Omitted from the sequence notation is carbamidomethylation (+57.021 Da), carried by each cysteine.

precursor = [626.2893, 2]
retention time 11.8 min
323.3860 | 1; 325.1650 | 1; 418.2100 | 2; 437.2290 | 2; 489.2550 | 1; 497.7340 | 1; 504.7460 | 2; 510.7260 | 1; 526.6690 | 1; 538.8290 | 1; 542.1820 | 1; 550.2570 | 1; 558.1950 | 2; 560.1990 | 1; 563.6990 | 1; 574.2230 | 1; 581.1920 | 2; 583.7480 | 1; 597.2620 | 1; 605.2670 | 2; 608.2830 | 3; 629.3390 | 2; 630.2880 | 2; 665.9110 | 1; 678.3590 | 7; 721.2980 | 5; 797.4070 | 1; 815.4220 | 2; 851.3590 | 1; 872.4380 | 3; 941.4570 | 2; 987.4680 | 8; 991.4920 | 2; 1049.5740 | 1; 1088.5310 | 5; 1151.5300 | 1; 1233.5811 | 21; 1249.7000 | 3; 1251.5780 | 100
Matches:
1. YTDGHFLNER, 0.99
PTMs: none
Formula: C55H78N16O18
Monoisotopic mass: 1250.5680 Da
Precursor mass error: -3.2 ppm
Intensity explained: 68%
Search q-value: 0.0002
Order not fixed by the main ion series: N8-R10
Peak identities:
323.3860 | 1 "unassigned"; 325.1650 | 1 "unassigned"; 418.2100 | 2 "y3"; 437.2290 | 2 "unassigned"; 489.2550 | 1 "unassigned"; 497.7340 | 1 "unassigned"; 504.7460 | 2 "unassigned"; 510.7260 | 1 "unassigned"; 526.6690 | 1 "unassigned"; 538.8290 | 1 "unassigned"; 542.1820 | 1 "unassigned"; 550.2570 | 1 "unassigned"; 558.1950 | 2 "unassigned"; 560.1990 | 1 "unassigned"; 563.6990 | 1 "unassigned"; 574.2230 | 1 "b5"; 581.1920 | 2 "unassigned"; 583.7480 | 1 "unassigned"; 597.2620 | 1 "unassigned"; 605.2670 | 2 "unassigned"; 608.2830 | 3 "unassigned"; 629.3390 | 2 "unassigned"; 630.2880 | 2 "unassigned"; 665.9110 | 1 "unassigned"; 678.3590 | 7 "y5"; 721.2980 | 5 "b6"; 797.4070 | 1 "y6-18"; 815.4220 | 2 "y6"; 851.3590 | 1 "unassigned"; 872.4380 | 3 "y7"; 941.4570 | 2 "unassigned"; 987.4680 | 8 "y8"; 991.4920 | 2 "unassigned"; 1049.5740 | 1 "unassigned"; 1088.5310 | 5 "y9"; 1151.5300 | 1 "unassigned"; 1233.5811 | 21 "unassigned"; 1249.7000 | 3 "unassigned"; 1251.5780 | 100 "precursor"

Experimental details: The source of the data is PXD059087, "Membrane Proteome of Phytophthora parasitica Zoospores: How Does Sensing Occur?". The sample was obtained from Phytophthora nicotianae. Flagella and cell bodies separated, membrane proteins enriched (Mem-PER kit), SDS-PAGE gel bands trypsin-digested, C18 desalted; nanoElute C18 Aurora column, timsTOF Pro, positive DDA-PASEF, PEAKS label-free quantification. Recorded for this sample: material: zoospore flagella membrane fraction; time: zoospore stage; medium: V8 liquid medium, then 2% water agar for 7 days, zoospores released in water; extract: membrane-enriched (Mem-PER), SDS-PAGE gel band in-gel tryptic digest. The protease here was trypsin. Acquisition was done on timsTOF Pro.